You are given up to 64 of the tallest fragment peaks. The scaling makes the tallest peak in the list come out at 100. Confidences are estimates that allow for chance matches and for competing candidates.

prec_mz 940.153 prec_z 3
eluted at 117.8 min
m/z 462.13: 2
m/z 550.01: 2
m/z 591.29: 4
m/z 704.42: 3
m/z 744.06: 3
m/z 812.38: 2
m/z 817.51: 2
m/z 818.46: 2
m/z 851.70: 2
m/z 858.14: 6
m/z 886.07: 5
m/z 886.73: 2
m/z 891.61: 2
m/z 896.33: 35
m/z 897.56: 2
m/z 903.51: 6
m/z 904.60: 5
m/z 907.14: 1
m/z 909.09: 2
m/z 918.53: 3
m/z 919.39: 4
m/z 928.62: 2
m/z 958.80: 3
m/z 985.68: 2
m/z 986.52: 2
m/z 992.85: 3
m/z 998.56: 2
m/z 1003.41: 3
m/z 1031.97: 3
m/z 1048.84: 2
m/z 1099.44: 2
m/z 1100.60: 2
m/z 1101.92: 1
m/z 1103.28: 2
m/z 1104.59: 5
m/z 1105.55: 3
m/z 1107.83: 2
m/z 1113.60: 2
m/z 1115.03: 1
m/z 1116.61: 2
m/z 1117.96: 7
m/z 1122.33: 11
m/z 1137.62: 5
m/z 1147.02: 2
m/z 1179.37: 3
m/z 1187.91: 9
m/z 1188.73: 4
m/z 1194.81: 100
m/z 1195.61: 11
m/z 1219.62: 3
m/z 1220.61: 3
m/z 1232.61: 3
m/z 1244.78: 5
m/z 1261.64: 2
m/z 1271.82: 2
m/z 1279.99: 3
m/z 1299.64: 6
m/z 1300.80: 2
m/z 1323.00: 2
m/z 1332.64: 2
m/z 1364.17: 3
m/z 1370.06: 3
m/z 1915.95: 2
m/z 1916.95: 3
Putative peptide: YPALTK[TMT6plex]PENQDIDWTLLEGETR (confidence 99%)
Modified residues: a TMT 6/10/11-plex tag on K6
Calculated monoisotopic mass: 2817.4388 Da
Bond coverage: 10 of 21
Source protein: Plastin-3 (PLS3, P13797)
Organism: Homo sapiens
Precursor neutral mass: 2817.437 Da
Peak annotations: y5 at 591.29 | y6 at 704.42 | b11(2+) at 744.06 | b13(2+) at 858.14 | y21(3+) at 886.07 | b6 at 903.51 | y8 at 918.53 | y16(2+) at 958.80 | y9 at 1104.59 | y9 isotope at 1105.55 | y18(2+) at 1187.91 | y10 at 1219.62 | y10 isotope at 1220.61 | y20(2+) at 1279.99 | y11 at 1332.64 | y16 at 1915.95 | y16 isotope at 1916.95

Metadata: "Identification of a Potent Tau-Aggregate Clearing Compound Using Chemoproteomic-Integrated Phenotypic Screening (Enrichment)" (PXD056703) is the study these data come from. Material from Homo sapiens was analysed. Proteins were digested with trypsin. Instrument: Orbitrap Fusion Lumos (fragmentation by CID). Fragment m/z values are accurate only to about 0.5.